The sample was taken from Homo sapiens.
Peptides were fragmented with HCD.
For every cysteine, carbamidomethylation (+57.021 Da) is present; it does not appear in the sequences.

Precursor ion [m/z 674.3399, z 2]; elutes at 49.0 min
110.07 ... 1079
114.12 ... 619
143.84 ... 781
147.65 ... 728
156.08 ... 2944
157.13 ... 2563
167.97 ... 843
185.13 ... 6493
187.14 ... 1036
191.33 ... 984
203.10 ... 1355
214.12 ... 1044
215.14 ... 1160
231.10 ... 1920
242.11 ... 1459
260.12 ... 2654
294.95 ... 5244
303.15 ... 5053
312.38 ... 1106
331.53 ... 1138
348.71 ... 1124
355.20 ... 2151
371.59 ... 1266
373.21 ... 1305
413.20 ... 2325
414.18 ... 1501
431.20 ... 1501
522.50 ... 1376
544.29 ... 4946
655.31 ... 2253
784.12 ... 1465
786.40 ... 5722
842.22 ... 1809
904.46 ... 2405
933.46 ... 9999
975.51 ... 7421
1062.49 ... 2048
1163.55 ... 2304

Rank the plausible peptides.
- IATEFNQLQFH, probability 99%

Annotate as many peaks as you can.
Imm-H	110.07
y1	156.08
a2	157.13
b2	185.13
internal TE-CO	203.10
internal TE	231.10
y2	303.15
y3-H2O	413.20
y3-NH3	414.18
y3	431.20
y4	544.29
y5-NH3	655.31
y6	786.40
y7	933.46
y8	1062.49
y9	1163.55

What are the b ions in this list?
b2.

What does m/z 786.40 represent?
You are looking at y6 at m/z 786.40, which corresponds to the last 6 residues (NQLQFH), charge 1+.

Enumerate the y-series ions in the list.
y1, y2, y3, y4, y6, y7, y8 and y9.

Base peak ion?
m/z 933.46: y7, the last 7 residues (FNQLQFH), charge 1+.